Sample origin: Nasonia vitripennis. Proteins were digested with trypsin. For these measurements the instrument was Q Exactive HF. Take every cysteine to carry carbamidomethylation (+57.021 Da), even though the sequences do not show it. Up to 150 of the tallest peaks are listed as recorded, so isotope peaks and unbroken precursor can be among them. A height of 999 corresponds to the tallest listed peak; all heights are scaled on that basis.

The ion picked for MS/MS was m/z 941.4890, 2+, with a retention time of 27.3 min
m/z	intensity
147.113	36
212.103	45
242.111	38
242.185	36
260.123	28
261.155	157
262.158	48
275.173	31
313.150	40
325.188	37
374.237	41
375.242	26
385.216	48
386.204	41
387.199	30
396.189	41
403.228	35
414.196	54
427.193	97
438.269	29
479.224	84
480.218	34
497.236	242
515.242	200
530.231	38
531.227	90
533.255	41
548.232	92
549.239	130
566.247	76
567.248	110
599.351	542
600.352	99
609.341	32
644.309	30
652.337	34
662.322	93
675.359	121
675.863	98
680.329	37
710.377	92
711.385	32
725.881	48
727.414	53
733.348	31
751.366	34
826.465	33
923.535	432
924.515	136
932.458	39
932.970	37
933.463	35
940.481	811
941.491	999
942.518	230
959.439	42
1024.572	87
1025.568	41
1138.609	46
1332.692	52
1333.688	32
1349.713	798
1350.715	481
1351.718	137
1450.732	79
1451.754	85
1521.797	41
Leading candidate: TTGTATPNNTPVQPVQQK
Estimated probability: 99%
Also possible: nothing close
Modified residues: none
Elemental formula: C79H132N24O29
Calculated mass: 1880.9592 Da
Bond coverage: 13 of 17
Fragment assignments:
| m/z | ion |
|---|---|
| 1349.713 | y12 |
| 599.351 | y5 |
| 1350.715 | y12 M+1 |
| 923.535 | y8 |
| 515.242 | b6-H2O |
| 1351.718 | y12 M+2 |
| 675.359 | y12^2 |
| 600.352 | y5 M+1 |
| 675.863 | y12^2 M+1 |
| 427.193 | internal TPNN |
| 710.377 | y6-NH3 |
| 1024.572 | y9 |
| 414.196 | b5-H2O |
| 727.414 | y6 |
| 1332.692 | y12-NH3 |
| 385.216 | y3-H2O |
| 725.881 | y13^2 |
| 1138.609 | y10 |
| 212.103 | internal PN |
| 959.439 | b10 |
| 386.204 | y3-NH3 |
| 1521.797 | y14 |
| 533.255 | b6 |
| 1025.568 | y9 M+1 |
| 313.150 | internal TPN |
| 242.111 | b3-H2O |
| 325.188 | internal PVQ |
| 147.113 | y1 |
| 403.228 | y3 |
| 826.465 | y7 |
| 711.385 | y6-NH3 M+1 |
| 1333.688 | y12-NH3 M+1 |
| 275.173 | y2 |
| 260.123 | b3 |